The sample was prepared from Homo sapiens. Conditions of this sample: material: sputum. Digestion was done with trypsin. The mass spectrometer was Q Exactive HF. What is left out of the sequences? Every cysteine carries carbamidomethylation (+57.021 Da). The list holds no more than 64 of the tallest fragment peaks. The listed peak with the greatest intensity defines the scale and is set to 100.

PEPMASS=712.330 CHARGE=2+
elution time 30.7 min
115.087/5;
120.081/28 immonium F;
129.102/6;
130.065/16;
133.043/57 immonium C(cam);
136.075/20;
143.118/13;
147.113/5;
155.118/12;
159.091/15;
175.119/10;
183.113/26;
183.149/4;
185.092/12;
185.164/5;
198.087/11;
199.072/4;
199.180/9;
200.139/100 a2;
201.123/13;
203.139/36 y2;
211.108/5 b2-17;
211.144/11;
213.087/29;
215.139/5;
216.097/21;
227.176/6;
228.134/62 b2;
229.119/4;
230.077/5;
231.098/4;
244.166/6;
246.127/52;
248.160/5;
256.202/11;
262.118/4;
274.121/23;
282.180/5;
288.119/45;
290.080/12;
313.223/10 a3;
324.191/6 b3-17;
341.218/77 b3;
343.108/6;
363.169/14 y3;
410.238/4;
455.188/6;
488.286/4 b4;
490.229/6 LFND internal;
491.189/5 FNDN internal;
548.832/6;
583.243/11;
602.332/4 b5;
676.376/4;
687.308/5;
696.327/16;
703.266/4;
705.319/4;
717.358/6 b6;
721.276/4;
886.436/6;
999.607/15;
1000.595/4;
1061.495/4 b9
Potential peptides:
  NLLFNDNTECLA	0.99
Chemical formula: C60H94N16O22S | Theoretical neutral mass: 1422.6449 Da | Matched intensity: 45% | Protein match: Lactotransferrin (LTF, P02788) | Peptide ends: one end was not made by the enzyme